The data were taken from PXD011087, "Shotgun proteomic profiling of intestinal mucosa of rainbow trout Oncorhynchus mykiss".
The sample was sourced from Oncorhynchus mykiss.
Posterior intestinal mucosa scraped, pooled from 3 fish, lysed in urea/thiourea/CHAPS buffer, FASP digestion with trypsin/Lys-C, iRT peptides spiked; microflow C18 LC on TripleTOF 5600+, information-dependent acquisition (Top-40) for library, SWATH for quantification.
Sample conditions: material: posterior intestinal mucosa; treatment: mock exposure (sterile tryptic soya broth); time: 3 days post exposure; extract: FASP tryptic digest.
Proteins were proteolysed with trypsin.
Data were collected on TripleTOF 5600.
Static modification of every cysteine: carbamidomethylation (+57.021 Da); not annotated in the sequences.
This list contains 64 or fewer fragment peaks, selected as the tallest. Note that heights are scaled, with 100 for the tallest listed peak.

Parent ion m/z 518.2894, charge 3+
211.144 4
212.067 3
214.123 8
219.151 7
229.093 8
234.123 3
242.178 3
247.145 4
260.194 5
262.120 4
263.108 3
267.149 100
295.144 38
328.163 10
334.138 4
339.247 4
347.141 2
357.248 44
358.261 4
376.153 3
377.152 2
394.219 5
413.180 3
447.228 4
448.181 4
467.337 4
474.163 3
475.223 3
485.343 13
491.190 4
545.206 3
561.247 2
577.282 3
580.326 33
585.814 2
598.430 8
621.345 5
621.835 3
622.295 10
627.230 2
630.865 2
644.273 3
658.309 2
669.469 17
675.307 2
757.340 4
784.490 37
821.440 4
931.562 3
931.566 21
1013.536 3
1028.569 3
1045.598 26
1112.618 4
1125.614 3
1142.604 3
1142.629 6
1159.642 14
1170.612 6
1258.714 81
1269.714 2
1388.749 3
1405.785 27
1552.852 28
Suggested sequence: FFVNNFDALKPIK (99%)
PTMs: none
Chemical formula: C76H113N17O18
Monoisotopic mass: 1551.8449 Da
Share of listed intensity explained: 82%
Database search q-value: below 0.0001
Observed mass: 1551.846 Da
Residues whose order the peaks leave open: I12-K13
Interpreted peaks:
ion	m/z
a2	267.149
y11	1258.714
y3	357.248
b2	295.144
y7	784.490
y10++	580.326
p	1552.852
y12	1405.785
y9	1045.598
y6	669.469
y10	1159.642
y4	485.343
b5	622.295
internal-VNN	328.163
y5	598.430
internal-NN	229.093
internal-FV-CO	219.151
y10-NH3	1142.629
b3	394.219
y11-NH3++	621.345
y2	260.194
internal-FDA	334.138
internal-FV	247.145
internal-PI	211.144
internal-NFDA	448.181
internal-NF	262.120
internal-NNFD	491.190
internal-NF-CO	234.123
y9-NH3	1028.569
b12-H2O	1388.749
y8	931.562